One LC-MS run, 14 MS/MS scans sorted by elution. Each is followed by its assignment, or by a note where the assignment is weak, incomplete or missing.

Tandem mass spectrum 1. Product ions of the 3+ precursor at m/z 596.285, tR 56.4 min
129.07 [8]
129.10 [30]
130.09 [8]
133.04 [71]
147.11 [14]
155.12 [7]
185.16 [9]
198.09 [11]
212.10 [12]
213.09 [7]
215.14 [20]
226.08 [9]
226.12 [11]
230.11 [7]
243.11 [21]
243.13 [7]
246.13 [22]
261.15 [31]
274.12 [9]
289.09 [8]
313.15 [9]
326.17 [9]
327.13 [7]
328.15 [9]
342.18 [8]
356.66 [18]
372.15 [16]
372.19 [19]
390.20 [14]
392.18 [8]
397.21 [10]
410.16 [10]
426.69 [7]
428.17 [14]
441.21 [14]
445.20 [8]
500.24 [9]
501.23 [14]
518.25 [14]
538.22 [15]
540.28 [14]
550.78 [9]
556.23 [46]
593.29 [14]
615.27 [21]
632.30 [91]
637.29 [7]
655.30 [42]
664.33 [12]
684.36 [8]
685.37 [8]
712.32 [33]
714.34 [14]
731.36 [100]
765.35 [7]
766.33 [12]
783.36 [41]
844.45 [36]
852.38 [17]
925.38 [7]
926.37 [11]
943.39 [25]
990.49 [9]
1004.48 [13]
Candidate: unidentified
Measured neutral mass: 1785.833 Da

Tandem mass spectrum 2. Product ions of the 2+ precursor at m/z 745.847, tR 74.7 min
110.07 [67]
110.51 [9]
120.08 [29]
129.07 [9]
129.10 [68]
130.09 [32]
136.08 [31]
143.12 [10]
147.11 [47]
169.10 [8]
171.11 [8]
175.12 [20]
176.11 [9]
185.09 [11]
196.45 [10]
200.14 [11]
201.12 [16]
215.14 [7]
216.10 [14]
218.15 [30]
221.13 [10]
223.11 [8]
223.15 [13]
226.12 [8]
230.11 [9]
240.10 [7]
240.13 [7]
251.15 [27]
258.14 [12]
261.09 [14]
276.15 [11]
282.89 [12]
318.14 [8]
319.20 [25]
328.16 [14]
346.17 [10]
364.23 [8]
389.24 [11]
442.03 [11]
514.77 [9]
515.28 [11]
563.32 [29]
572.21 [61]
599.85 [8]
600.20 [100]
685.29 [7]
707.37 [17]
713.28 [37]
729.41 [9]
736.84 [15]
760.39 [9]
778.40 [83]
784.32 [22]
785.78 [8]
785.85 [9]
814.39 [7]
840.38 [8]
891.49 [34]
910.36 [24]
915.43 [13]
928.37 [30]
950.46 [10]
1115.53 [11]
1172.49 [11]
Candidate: no reliable match
Measured neutral mass: 1489.679 Da

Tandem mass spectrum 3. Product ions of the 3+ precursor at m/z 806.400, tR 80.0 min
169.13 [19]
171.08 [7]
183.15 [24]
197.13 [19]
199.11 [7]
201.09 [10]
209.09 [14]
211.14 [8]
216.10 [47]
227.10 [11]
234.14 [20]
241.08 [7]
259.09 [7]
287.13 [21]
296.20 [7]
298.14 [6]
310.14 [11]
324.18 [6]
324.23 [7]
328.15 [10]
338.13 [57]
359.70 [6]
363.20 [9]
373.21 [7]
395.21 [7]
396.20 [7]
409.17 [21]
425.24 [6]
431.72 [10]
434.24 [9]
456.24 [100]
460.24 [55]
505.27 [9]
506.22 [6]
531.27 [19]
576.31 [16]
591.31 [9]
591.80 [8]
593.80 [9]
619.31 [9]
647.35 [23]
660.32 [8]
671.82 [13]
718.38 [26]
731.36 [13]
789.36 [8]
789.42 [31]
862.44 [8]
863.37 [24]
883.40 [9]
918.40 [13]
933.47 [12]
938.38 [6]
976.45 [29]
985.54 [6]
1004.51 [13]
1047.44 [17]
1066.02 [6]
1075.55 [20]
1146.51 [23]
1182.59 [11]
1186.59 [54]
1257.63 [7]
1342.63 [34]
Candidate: SGAAPPPAAAAAAAPVVEEEEAPESK [90%]
Bonds covered: 14 of 25
Measured neutral mass: 2416.178 Da
Fragment ions: 216.10 b3 | 234.14 y2 | 287.13 b4 | 296.20 internal-PVV | 298.14 internal-EAP | 363.20 internal-APPP | 425.24 internal-PVVE | 434.24 internal-PPPAA | 460.24 y4 | 505.27 internal-PPPAAA | 531.27 y5 | 660.32 y6 | 671.82 y12^2 | 789.36 y7 | 862.44 b11 | 918.40 y8 | 933.47 b12 | 1004.51 b13 | 1047.44 y9 | 1066.02 y22^2 | 1075.55 b14 | 1146.51 y10 | 1342.63 y12

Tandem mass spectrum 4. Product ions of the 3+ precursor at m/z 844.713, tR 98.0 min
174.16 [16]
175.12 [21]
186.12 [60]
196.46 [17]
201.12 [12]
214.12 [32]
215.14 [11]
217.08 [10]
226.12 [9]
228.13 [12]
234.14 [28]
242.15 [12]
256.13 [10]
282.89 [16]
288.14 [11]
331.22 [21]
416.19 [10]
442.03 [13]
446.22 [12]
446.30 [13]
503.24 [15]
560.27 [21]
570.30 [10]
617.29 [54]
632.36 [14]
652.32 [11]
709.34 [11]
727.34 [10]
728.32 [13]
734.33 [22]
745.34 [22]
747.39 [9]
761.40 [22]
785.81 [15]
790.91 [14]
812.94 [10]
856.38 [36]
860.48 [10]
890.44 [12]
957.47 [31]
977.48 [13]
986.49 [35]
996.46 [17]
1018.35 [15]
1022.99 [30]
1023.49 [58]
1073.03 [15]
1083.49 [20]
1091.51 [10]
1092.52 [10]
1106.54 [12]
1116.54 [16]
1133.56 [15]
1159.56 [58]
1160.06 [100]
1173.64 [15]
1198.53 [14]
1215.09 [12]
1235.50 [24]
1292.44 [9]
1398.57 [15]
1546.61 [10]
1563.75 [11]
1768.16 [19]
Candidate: unidentified
Measured neutral mass: 2531.117 Da

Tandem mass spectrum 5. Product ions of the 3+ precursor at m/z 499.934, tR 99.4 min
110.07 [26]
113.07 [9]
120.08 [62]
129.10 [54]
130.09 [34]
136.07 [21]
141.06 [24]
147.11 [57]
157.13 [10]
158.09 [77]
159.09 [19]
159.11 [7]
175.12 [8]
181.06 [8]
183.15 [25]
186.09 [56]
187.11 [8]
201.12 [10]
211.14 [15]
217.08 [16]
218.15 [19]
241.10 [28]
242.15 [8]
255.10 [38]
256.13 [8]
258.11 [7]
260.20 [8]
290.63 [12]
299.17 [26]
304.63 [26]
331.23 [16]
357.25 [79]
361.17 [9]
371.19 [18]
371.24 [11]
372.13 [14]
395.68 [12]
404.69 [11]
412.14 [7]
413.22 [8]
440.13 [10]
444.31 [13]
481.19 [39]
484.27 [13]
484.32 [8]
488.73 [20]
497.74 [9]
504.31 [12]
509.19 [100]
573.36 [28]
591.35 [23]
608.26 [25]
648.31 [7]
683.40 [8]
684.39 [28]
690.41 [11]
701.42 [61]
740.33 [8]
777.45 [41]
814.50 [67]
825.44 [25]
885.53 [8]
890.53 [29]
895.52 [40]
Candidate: unidentified
Measured neutral mass: 1496.780 Da
Seems to contain ions of: NALQELLAK (2+, m/z 500.30): 147.11 y1 | 186.09 b2 | 218.15 y2 | 299.17 b3 | 331.23 y3 | 444.31 y4 | 573.36 y5 | 701.42 y6 | 814.50 y7 | 885.53 y8

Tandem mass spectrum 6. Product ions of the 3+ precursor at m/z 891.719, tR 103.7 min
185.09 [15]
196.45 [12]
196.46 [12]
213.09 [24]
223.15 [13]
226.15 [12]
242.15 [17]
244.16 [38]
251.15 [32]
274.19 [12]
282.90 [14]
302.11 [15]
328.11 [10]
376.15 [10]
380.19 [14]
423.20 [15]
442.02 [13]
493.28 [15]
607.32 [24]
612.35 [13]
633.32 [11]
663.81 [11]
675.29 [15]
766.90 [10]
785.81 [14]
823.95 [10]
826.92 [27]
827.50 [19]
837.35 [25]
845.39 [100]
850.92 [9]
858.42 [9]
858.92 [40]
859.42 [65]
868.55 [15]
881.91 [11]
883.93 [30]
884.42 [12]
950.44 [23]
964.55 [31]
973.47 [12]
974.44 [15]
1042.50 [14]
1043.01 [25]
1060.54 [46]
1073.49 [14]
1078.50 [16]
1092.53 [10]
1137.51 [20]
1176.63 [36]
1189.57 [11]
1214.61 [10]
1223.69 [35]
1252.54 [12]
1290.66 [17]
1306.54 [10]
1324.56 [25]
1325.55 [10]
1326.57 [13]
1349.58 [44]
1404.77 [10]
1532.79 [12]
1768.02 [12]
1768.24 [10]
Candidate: unassigned
Measured neutral mass: 2672.135 Da

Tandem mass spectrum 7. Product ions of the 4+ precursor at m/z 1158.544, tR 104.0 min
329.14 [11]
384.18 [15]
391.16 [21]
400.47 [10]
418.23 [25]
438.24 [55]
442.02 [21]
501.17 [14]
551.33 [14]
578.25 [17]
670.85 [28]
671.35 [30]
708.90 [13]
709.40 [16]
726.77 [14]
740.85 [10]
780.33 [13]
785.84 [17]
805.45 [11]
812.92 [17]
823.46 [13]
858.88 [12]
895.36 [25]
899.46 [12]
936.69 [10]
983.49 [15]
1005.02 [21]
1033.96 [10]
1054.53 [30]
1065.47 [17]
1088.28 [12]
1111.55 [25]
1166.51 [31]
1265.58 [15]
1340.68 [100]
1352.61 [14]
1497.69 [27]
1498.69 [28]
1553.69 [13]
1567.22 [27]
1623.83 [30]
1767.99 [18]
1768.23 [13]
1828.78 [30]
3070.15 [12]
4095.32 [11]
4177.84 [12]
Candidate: unidentified
Measured neutral mass: 4630.147 Da

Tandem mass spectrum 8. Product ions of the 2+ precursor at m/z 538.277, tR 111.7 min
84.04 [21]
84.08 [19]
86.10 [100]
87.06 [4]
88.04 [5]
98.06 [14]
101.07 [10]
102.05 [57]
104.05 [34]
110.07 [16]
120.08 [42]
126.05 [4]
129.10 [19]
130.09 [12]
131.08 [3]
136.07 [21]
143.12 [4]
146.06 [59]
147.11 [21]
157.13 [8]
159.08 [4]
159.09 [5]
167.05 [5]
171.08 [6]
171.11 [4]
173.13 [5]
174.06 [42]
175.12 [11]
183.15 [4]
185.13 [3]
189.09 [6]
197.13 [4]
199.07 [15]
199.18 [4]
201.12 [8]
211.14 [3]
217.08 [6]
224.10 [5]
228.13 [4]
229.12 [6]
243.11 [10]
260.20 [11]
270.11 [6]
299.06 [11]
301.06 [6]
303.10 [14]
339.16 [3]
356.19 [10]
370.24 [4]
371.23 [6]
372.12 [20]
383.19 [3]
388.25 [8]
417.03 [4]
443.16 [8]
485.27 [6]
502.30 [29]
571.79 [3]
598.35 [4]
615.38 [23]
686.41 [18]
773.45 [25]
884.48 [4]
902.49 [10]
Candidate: no reliable match
Measured neutral mass: 1074.539 Da

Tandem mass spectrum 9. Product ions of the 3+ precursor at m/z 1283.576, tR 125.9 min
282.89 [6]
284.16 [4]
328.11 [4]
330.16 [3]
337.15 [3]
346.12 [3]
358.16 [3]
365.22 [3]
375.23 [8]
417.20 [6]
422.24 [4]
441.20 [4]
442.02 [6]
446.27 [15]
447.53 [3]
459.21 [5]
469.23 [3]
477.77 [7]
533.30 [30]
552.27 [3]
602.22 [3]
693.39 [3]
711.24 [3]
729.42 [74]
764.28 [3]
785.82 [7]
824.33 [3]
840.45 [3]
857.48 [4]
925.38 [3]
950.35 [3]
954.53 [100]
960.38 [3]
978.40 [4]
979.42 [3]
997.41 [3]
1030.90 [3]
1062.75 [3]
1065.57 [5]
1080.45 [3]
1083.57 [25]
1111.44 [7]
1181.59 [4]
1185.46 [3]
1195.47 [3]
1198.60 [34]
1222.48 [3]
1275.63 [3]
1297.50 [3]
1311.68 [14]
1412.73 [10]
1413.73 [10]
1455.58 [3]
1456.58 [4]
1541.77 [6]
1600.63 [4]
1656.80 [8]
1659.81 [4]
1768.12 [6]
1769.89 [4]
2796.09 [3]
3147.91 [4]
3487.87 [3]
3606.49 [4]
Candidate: no peptide assigned
Measured neutral mass: 3847.706 Da

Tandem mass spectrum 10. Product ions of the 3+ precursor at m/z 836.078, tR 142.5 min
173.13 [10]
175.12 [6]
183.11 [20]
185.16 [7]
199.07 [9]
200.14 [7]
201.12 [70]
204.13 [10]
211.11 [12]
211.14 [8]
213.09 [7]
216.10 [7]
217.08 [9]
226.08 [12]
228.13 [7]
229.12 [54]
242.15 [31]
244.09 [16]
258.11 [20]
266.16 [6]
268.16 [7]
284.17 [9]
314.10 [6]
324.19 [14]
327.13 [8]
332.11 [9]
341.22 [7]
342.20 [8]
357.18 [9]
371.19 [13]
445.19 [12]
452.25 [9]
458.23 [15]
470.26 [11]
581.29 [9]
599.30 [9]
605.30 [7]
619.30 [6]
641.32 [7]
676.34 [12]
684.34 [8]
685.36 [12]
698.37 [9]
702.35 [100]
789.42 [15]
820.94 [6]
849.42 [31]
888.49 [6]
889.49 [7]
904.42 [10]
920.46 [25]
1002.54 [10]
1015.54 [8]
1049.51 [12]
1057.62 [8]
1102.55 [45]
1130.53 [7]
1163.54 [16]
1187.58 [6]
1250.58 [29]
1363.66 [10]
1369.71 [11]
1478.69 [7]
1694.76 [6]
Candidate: unidentified
Measured neutral mass: 2505.212 Da

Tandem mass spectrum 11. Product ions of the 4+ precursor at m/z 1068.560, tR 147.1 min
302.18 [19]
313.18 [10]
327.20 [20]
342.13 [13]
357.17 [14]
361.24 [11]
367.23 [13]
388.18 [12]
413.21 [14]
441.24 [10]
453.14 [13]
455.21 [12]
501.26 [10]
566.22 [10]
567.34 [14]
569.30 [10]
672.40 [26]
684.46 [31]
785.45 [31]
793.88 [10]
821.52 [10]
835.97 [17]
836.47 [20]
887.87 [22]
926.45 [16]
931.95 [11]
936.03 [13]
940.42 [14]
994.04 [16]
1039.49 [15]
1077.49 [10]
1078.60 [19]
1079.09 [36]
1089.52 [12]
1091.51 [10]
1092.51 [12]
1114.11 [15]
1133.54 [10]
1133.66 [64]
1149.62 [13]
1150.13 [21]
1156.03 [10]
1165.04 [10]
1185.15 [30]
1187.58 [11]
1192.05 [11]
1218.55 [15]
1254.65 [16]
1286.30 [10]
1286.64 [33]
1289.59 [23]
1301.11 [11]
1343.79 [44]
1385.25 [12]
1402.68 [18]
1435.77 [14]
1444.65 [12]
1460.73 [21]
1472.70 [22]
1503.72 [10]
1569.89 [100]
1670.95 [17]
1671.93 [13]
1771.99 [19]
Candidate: no peptide assigned
Measured neutral mass: 4270.211 Da

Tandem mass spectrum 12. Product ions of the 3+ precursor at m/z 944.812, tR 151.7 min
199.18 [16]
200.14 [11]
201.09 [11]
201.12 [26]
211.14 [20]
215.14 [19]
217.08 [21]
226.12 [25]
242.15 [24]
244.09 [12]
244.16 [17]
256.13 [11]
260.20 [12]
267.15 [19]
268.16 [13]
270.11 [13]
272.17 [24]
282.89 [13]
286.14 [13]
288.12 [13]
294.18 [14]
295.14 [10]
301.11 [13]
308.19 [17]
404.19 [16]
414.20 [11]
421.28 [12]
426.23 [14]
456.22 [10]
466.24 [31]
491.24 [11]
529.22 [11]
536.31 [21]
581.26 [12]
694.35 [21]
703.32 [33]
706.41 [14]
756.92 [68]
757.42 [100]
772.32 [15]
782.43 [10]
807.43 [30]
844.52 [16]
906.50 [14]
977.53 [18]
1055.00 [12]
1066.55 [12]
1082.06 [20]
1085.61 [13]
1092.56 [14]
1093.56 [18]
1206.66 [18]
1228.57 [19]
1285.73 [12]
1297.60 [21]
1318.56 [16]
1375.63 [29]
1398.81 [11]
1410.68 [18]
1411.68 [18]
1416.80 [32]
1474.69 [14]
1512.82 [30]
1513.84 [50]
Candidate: unassigned
Measured neutral mass: 2831.414 Da

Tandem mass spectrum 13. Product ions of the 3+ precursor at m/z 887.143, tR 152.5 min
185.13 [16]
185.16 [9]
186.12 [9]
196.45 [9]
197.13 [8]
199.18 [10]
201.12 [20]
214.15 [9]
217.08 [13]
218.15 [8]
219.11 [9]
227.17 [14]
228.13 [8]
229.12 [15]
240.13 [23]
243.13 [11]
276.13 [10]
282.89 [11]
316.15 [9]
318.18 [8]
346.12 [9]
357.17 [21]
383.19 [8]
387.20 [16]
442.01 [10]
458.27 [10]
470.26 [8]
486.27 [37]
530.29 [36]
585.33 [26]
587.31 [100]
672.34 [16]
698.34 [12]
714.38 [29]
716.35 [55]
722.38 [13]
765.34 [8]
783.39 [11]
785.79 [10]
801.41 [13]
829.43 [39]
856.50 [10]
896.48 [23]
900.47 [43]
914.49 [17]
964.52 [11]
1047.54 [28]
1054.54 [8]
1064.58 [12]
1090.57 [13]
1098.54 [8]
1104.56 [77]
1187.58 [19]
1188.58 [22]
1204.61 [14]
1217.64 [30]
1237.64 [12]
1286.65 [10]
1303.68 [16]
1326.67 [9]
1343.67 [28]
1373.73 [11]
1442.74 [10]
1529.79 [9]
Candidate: not identified
Measured neutral mass: 2658.407 Da

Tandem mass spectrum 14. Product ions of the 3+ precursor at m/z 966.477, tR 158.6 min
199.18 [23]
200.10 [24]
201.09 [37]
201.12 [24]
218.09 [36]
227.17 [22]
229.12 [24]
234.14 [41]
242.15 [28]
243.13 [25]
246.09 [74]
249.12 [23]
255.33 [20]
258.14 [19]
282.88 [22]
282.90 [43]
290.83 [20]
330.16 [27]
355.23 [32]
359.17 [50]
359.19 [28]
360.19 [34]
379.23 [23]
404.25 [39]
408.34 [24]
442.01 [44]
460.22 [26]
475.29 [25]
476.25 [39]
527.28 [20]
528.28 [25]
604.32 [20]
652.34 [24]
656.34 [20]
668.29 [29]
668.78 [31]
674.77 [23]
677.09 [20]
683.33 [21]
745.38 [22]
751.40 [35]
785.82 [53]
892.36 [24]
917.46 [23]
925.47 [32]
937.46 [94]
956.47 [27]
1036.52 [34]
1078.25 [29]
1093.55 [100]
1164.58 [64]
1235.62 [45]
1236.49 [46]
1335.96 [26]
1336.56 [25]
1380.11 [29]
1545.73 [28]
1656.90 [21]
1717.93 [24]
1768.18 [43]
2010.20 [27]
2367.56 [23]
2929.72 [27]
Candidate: not identified
Measured neutral mass: 2896.409 Da

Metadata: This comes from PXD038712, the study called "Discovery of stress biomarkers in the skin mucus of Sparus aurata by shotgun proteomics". Sample species: Sparus aurata. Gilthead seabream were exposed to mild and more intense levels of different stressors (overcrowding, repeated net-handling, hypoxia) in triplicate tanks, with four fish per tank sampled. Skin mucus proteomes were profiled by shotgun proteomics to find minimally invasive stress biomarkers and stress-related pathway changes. For digestion, trypsin was used. Instrument of acquisition: Q Exactive.